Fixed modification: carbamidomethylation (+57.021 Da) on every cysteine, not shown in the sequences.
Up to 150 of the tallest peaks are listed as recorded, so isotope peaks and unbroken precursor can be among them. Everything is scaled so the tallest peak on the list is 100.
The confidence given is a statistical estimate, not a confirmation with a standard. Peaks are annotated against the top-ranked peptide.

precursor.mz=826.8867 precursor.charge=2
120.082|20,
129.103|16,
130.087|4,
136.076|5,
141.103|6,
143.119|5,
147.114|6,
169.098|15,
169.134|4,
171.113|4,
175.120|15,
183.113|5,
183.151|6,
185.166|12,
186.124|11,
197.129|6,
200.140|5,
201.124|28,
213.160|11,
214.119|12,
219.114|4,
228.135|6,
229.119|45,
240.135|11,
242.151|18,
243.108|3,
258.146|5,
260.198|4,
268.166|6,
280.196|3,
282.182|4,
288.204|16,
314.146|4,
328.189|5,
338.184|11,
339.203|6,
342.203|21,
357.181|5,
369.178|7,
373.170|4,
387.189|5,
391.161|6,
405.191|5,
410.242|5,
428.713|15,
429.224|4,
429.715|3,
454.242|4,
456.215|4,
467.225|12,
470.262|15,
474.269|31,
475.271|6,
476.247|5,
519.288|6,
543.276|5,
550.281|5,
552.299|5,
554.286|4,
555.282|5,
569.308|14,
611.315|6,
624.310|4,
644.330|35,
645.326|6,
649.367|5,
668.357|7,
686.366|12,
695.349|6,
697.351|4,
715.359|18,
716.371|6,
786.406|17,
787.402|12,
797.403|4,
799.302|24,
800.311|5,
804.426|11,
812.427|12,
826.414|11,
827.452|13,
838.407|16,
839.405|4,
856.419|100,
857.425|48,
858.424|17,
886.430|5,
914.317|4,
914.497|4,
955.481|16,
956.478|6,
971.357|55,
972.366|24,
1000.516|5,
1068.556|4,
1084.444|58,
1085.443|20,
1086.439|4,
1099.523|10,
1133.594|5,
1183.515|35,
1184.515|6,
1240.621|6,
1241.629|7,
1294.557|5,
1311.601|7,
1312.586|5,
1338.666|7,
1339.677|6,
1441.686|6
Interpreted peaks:
m/z 175.120: y1+
m/z 338.184: y2+
m/z 467.225: y3+
m/z 799.302: y6+
m/z 914.317: y7+
m/z 971.357: y8+
m/z 1084.444: y9+
m/z 1183.515: y10+
m/z 229.119: b2+
m/z 342.203: b3+
m/z 470.262: b4+
m/z 1294.557: y11-NH3+
m/z 552.299: b5-NH3+
m/z 201.124: a2+
m/z 136.076: immonium Y
m/z 800.311: y6+ isotope
m/z 972.366: y8+ isotope
m/z 1085.443: y9+ isotope
m/z 1086.439: y9+ 2nd isotope
m/z 1184.515: y10+ isotope
ID: DLLQVIGDCGDEYR - confident
Formula: C69H109N19O26S; Calculated monoisotopic mass: 1651.7512 Da; Matched intensity: 32%; Backbone bonds with an ion: 10 of 13; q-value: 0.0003; Observed mass: 1651.759 Da; Residues the ladder does not order: D1-L2, C9-D11

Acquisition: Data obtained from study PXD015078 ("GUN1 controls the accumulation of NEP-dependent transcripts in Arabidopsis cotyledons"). Organism of origin: Arabidopsis thaliana. The sample: strain: Col-0; genotype: wild type; material: seedlings (cotyledons); treatment: none (no lincomycin); time: 6 days after sowing; extract: soluble protein fraction. Digestion: trypsin. Instrument = Q Exactive.